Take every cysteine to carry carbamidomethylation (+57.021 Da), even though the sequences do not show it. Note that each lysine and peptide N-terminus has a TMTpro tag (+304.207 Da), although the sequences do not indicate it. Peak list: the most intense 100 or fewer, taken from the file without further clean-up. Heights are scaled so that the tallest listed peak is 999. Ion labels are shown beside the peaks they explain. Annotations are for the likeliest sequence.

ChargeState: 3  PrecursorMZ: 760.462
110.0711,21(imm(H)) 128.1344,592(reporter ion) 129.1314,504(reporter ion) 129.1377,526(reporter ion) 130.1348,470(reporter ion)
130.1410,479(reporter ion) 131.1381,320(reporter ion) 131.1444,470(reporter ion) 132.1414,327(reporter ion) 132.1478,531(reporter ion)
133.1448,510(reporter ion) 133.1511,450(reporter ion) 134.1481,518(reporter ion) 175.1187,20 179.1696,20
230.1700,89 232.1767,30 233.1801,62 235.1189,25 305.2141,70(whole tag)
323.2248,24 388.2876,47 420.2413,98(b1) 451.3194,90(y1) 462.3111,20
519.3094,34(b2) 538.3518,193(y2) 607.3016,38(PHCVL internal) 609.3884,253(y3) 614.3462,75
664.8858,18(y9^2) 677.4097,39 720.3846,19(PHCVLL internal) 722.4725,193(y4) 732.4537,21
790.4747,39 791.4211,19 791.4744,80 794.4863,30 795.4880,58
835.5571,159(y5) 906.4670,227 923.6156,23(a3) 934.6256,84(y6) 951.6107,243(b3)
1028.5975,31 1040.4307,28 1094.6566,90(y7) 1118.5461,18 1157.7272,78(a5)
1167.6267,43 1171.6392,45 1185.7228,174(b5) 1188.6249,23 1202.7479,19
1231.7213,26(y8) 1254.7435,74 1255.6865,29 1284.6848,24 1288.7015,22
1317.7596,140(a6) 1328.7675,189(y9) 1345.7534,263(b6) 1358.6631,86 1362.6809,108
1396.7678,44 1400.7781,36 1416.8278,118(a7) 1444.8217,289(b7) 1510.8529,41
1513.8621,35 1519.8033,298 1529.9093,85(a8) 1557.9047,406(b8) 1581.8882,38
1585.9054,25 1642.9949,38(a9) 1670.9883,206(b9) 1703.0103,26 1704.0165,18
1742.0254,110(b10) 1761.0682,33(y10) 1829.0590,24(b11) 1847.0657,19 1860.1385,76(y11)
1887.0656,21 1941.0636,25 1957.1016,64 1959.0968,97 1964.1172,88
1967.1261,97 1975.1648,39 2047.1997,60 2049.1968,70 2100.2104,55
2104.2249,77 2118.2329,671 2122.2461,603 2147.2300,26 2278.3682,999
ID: DVKPHCVLLASK 99%
PTMs: only the fixed ones; Calculated mass: 2278.3653 Da; Share of listed intensity explained: 65%; Precursor neutral mass: 2278.364 Da; Stretches of unproven order: none

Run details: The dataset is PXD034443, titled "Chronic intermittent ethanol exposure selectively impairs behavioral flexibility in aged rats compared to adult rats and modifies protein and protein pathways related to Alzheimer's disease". Material from Rattus norvegicus was analysed. Sample conditions: material: hippocampus; time: aged (70 weeks old at start); tmt mix: ethanol gavage and water gavage rats; fraction: 15. Peptides were produced with trypsin as the protease. Instrument = Q Exactive HF.